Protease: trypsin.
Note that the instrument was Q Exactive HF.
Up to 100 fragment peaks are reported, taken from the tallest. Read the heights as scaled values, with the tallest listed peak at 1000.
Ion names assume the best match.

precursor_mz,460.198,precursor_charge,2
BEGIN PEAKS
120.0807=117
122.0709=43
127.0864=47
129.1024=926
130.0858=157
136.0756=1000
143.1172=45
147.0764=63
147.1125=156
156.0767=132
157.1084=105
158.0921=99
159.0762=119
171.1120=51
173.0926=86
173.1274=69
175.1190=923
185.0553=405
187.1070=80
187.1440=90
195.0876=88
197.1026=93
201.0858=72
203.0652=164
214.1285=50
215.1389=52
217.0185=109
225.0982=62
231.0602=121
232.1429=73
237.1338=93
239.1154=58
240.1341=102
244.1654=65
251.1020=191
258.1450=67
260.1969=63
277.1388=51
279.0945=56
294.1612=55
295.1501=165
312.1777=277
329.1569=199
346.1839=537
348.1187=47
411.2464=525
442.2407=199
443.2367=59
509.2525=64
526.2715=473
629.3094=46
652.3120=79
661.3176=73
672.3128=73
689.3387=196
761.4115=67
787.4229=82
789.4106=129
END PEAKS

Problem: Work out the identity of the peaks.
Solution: 136.08: imm(Y); 175.12: y1+; 411.25: y3+; 526.27: y4+; 312.18: y2+; 689.34: y5+; 295.15: y2-NH3+; 203.07: a2+; 231.06: b2+; 157.11: y1-H2O+; 158.09: y1-NH3+; 237.13: internal VH; 672.31: y5-NH3+; 509.25: y4-NH3+

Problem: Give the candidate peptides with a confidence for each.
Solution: DDYDVHR, very strong, 99%

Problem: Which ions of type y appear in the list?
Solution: y1, y2, y3, y4 and y5.